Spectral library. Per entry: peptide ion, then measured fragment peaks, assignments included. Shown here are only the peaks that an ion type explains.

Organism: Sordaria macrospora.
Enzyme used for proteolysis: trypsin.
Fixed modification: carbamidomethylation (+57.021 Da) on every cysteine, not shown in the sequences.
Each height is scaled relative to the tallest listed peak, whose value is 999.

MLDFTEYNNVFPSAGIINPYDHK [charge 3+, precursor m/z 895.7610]
214.12;14 internal-NV,
217.14;338 a2+,
229.09;32 internal-NN,
235.11;33 internal-DF-CO,
245.13;107 b2+,
263.10;12 internal-DF,
266.16;34 y2-H2O+,
278.11;23 internal-YN,
284.17;110 y2+,
313.15;47 internal-PSAG,
328.16;48 internal-NNV,
346.14;29 internal-DFT-H2O,
360.16;192 b3+,
364.15;26 internal-DFT,
392.16;43 internal-YNN,
398.24;22 internal-GIIN,
399.20;29 y3+,
426.23;43 internal-PSAGI,
491.22;25 internal-YNNV,
493.19;11 internal-DFTE,
513.21;18 internal-PYDH,
539.32;17 internal-PSAGII,
562.27;12 y4+,
641.30;43 y5-H2O+,
659.32;285 y5+,
719.31;34 b6-H2O+,
737.31;40 b6+,
755.34;43 y6-H2O+,
773.36;192 y6+,
886.44;200 y7+,
900.39;11 b7+,
997.40;12 b8-NH3+,
999.52;35 y8+,
1014.41;26 b8+,
1030.48;12 y18-H2O++,
1056.55;201 y9+,
1110.45;11 b9-H2O+,
1111.44;53 b9-NH3+,
1127.57;46 y10+,
1128.46;78 b9+,
1209.51;16 b10-H2O+,
1210.50;17 b10-NH3+,
1214.62;113 y11+,
1227.53;81 b10+,
1293.64;43 y12-H2O+,
1311.67;999 y12+,
1441.72;29 y13-NH3+,
1458.74;295 y13+
Match confidence: secure, 99%